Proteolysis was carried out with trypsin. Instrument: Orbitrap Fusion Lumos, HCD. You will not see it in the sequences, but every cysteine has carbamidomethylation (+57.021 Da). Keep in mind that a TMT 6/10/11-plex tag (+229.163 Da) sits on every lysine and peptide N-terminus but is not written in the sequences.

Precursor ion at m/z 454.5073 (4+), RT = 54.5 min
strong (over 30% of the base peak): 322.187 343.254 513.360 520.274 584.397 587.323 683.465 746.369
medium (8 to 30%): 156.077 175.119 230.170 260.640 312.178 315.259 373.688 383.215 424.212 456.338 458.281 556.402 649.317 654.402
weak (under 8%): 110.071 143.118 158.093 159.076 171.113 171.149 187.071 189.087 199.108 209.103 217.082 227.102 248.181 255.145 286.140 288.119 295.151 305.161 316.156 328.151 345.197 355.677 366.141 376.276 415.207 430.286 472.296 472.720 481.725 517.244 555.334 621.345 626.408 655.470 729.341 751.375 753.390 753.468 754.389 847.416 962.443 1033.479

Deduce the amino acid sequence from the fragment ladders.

At charge 4+, a precursor m/z of 454.5073 gives a neutral mass of 1814.000 Da.

y ions, from the C-terminus, starting at water plus a proton (19.018):
y1 175.119: +156.101 = R
y2 312.178: +137.059 = H
y3 383.215: +71.037 = A
y4 520.274: +137.059 = H
y5 649.317: +129.043 = E
y6 746.369: +97.052 = P
y7 847.416: +101.047 = T
y8 962.443: +115.027 = D
y9 1033.479: +71.036 = A
From the last y ion to the whole peptide (MH+): 781.53 = an open gap

b series (read from the N-terminus; start 1.007, a proton):
b1 343.254: +342.247 = L/I with the terminal +229.16
b2 456.338: +113.084 = L/I
b3 513.360: +57.022 = G
b4 584.397: +71.037 = A
b5 683.465: +99.068 = V

Joining the ladders at b 683.465 and y 1033.479: 99.07 = V

The matching sequence is IIGAVVADTPEHAHR, which has a calculated mass of 1814.000 Da. The steps do not tell L from I, so the letters chosen there are not shown by the ladders.

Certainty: firm, 99%
Identified fragments:
584.397 → b4
513.360 → b3
746.369 → y6
683.465 → b5
520.274 → y4
343.254 → b1
373.688 → y6++
230.170 → whole tag
175.119 → y1
556.402 → a4
383.215 → y3
456.338 → b2
315.259 → a1
649.317 → y5
312.178 → y2
424.212 → y7++
260.640 → y4++
187.071 → AD internal
217.082 → DT internal
962.443 → y8
655.470 → a5
171.113 → IG internal
847.416 → y7
199.108 → TP internal
286.140 → VAD internal
189.087 → DT-CO internal
472.720 → y8-H2O++
227.102 → PE internal
143.118 → IG-CO internal
316.156 → y5-H2O++
209.103 → HA internal
1033.479 → y9
110.071 → H immonium
729.341 → y6-NH3
517.244 → y9++
415.207 → y7-H2O++
159.076 → AD-CO internal
288.119 → ADT internal
328.151 → TPE internal
158.093 → y1-NH3
295.151 → y2-NH3
481.725 → y8++